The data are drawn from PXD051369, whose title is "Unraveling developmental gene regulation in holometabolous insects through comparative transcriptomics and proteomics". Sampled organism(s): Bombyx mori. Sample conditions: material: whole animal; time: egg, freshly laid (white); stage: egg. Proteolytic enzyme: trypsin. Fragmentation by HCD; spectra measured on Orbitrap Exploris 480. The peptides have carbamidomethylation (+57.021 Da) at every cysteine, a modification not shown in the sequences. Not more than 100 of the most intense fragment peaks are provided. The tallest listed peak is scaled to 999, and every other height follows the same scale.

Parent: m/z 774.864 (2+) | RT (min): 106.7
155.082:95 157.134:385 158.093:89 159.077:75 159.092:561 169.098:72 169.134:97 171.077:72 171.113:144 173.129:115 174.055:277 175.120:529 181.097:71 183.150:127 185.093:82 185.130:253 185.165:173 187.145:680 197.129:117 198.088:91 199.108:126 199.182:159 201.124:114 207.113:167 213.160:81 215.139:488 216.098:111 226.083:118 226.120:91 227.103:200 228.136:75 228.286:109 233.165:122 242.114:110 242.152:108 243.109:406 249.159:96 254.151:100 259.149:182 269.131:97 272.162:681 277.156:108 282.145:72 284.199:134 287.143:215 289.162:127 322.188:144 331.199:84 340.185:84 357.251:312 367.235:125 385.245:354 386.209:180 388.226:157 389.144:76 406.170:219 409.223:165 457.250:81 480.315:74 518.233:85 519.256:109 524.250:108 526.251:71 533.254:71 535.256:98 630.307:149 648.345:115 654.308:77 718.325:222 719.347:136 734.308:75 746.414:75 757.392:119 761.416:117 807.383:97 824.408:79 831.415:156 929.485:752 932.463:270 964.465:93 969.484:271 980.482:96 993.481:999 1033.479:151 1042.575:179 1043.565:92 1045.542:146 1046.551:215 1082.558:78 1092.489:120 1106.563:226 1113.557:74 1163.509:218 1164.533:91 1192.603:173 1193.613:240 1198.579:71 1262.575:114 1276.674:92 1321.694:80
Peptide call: [Delta:H(2)C(2)]-M[Oxidation]LVAVMQTDNDNR
Match probability: 40%
Could also be: none
What each peak is: 175.120 -> y1 | 174.055 -> b1 | 1163.509 -> y10 | 287.143 -> b2 | 259.149 -> a2 | 386.209 -> b3 | 289.162 -> y2 | 1092.489 -> y9 | 1262.575 -> y11 | 269.131 -> b2-18 | 158.093 -> y1-17 | 518.233 -> y4 | 457.250 -> b4 | 734.308 -> y6